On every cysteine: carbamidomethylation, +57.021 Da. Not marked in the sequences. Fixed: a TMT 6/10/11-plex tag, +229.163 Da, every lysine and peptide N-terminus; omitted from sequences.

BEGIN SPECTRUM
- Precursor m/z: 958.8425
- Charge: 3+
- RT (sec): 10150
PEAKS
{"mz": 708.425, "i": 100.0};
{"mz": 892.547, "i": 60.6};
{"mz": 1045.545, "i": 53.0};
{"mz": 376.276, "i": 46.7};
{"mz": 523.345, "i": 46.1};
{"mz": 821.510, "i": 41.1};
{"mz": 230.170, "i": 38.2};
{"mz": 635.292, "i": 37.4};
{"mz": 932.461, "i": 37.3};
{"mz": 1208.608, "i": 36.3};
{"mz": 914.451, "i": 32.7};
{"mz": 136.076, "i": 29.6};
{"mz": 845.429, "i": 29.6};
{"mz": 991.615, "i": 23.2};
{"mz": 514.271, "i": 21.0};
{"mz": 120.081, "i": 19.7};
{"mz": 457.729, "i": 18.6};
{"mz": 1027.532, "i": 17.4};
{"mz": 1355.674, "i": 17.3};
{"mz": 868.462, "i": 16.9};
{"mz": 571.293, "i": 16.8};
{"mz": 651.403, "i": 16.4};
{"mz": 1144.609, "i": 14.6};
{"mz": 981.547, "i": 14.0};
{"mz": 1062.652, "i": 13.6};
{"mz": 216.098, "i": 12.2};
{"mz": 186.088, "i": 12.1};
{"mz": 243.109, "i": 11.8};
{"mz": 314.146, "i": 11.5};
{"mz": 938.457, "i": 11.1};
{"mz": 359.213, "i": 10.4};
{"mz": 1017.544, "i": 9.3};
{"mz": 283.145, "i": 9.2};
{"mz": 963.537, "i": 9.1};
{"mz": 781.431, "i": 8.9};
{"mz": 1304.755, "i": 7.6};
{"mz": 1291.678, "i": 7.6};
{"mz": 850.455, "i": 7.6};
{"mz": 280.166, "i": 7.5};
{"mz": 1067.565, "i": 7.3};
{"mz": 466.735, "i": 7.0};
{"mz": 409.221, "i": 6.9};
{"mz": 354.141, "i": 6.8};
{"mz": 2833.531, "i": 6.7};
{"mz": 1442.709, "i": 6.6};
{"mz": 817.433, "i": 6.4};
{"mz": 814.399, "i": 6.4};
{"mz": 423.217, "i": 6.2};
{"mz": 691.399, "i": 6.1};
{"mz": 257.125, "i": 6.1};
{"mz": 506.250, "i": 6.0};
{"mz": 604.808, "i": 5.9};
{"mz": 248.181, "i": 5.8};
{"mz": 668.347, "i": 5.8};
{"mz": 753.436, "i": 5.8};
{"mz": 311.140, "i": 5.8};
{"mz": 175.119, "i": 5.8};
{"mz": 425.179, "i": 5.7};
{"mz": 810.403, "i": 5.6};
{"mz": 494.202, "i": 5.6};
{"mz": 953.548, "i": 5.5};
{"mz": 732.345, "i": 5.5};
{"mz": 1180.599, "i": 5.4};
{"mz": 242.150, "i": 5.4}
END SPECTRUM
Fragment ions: 376.28 y1 +K; 523.35 y2 +F; 651.40 y3 +Q; 708.43 y4 +G; 821.51 y5 +I; 892.55 y6 +A; 991.62 y7 +V; 1062.65 y8 +A; 1304.76 y11 +GGQ; 359.21 b1 +E; 506.25 b2 +M[Oxidation]; 635.29 b3 +E; 732.35 b4 +P; 845.43 b5 +I; 932.46 b6 +S; 1045.55 b7 +I; 1208.61 b8 +Y; 1355.67 b9 +F; 1442.71 b10 +S; 691.40 y4-NH3; 571.29 b3-CH4SO; 668.35 b4-CH4SO; 781.43 b5-CH4SO; 868.46 b6-CH4SO; 914.45 b6-H2O; 981.55 b7-CH4SO; 1027.53 b7-H2O; 1144.61 b8-CH4SO; 1291.68 b9-CH4SO; 817.43 a5; 1017.54 a7; 186.09 internal QG; 216.10 internal SQ; 242.15 internal AVA; 243.11 internal QGG; 257.13 internal GQA; 283.15 internal YF-CO; 311.14 internal YF; 314.15 internal GGQA; 120.08 imm(F); 136.08 imm(Y); 230.17 cleaved tag
Top candidate: EM[Oxidation]EPISIYFSQGGQAVAIGQFK, 0.99
Formula: C125[13C]8H206N28[15N]2O38S
Calculated mass: 2873.5039 Da
Error: +0.6 ppm
Intensity explained: 84%
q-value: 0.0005
Organism: Homo sapiens

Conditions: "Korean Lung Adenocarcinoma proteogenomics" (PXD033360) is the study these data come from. The material is from Homo sapiens. Conditions of this sample: material: lung tissue; clinical group: never-smoker lung adenocarcinoma without EGFR or ALK alteration; extract: tryptic peptides, high-pH reversed-phase fraction, global proteome; fraction: 7. The sample was digested using trypsin. The fragmentation method was HCD, and the measurements were made on Q Exactive.